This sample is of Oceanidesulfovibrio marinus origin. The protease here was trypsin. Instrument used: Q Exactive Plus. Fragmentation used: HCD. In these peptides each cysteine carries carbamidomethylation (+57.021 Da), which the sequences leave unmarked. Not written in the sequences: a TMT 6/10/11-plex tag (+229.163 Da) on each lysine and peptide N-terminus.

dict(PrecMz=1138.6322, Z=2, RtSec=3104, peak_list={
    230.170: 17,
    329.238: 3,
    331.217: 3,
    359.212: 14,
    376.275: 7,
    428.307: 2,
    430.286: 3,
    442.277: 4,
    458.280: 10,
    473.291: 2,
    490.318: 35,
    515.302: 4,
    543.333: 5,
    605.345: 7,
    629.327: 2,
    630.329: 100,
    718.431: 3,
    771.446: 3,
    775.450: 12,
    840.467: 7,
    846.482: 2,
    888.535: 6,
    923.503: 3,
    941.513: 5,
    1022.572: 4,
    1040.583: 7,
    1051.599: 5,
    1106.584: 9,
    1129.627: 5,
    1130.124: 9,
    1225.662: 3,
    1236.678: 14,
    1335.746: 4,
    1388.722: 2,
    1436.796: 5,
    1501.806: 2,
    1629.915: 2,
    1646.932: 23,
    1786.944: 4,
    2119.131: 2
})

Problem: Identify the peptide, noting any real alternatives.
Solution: EVGDPLTVGQYLGLDNK 99%

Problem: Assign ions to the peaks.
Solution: tag ion (230.170), a(1) (331.217), b(1) (359.212), y(1) (376.275), a(2) (430.286), b(2) (458.280), y(2)-NH3 (473.291), y(2) (490.318), b(3) (515.302), y(3) (605.345), b(4) (630.329), y(4) (718.431), y(5) (775.450), b(6) (840.467), y(6) (888.535), b(7)-H2O (923.503), b(7) (941.513), b(8)-H2O (1022.572), b(8) (1040.583), y(7) (1051.599), parent-H2O^2+ (1129.627), parent-NH3^2+ (1130.124), b(10) (1225.662), y(9) (1236.678), y(10) (1335.746), b(11) (1388.722), y(11) (1436.796), b(12) (1501.806), y(13)-NH3 (1629.915), y(13) (1646.932), b(15) (1786.944)
Another precursor seems to contribute: VVDVEGPM[Oxidation]GWDYAAVPLGR [z=2] - b(2) (428.307), y(4) (442.277), b(3) (543.333), b(5) (771.446), y(8) (846.482)